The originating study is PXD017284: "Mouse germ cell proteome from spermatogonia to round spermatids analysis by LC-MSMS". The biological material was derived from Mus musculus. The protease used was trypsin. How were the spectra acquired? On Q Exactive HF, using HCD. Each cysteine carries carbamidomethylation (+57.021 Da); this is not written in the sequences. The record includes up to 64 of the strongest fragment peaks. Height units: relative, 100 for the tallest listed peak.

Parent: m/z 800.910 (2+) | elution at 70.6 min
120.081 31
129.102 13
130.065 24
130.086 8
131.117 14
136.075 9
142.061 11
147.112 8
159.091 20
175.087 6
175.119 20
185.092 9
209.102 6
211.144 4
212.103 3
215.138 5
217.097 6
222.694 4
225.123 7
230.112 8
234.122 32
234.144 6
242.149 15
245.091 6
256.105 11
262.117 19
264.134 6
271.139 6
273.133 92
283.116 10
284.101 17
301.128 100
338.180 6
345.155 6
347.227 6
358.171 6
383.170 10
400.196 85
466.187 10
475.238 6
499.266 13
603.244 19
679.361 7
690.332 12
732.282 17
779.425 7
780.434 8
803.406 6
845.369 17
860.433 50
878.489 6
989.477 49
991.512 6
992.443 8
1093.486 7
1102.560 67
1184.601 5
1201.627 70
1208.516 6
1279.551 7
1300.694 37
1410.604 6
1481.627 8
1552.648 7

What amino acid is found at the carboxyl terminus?
R, arginine.

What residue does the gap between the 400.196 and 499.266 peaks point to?
Gap: 99.070 | Match: valine (V) | Residue mass: 99.068

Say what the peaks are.
y1 at 175.119 | y2 at 338.180 | y3 at 475.238 | y5 at 690.332 | y6 at 803.406 | y7 at 860.433 | y8 at 989.477 | y9 at 1102.560 | y10 at 1201.627 | y11 at 1300.694 | b2 at 301.128 | b3 at 400.196 | b4 at 499.266 | y10-NH3 at 1184.601 | b2-H2O at 283.116 | b2-NH3 at 284.101 | b3-NH3 at 383.170 | a2 at 273.133 | Imm-Y at 136.075 | Imm-W at 159.091

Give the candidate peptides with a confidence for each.
- NWVVLEGLNTHYR, 0.99

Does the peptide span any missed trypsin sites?
No missed cleavages.